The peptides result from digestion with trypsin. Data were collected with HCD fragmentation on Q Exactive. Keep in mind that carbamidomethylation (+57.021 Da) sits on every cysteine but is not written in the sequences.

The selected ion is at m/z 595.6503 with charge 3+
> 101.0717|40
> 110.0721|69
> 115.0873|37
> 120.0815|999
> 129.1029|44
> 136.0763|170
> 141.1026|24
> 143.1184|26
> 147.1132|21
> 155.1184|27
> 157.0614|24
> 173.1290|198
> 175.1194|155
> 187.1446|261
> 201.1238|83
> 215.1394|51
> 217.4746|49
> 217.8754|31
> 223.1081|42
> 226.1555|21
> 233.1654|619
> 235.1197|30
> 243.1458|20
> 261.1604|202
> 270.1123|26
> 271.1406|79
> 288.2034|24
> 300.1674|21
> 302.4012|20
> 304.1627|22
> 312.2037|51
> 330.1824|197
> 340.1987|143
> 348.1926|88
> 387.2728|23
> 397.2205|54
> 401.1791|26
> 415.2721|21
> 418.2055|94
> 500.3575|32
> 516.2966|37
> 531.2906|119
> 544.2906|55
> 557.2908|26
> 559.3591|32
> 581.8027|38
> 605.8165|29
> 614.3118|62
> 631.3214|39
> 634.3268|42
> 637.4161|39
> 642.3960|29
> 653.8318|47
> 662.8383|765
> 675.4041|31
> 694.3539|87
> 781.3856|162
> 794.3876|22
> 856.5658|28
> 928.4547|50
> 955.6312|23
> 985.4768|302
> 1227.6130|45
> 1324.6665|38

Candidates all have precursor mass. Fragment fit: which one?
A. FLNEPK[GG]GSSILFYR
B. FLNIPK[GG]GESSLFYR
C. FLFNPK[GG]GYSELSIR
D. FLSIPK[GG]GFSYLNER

FLSIPK[GG]GFSYLNER, option D. Looking at matched b and y ions, we get 2 for A, 2 for B, 3 for C and 14 for D.

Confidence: 99%
Peak annotations:
120.0815: imm. F
662.8383: y10^2+
233.1654: a2
985.4768: y8
261.1604: b2
173.1290: internal LS-CO
330.1824: b3-H2O
136.0763: imm. Y
781.3856: y6
175.1194: y1
340.1987: internal PK[GG]
531.2906: y4
418.2055: y3
348.1926: b3
694.3539: y5
201.1238: internal LS
614.3118: y9^2+
544.2906: internal PK[GG]GF
397.2205: internal PK[GG]G
312.2037: internal PK[GG]-CO
928.4547: y7
653.8318: y10-H2O^2+
1227.6130: y9
631.3214: internal PK[GG]GFS
1324.6665: y10
401.1791: y3-NH3
794.3876: internal PK[GG]GFSY
304.1627: y2
300.1674: internal K[GG]G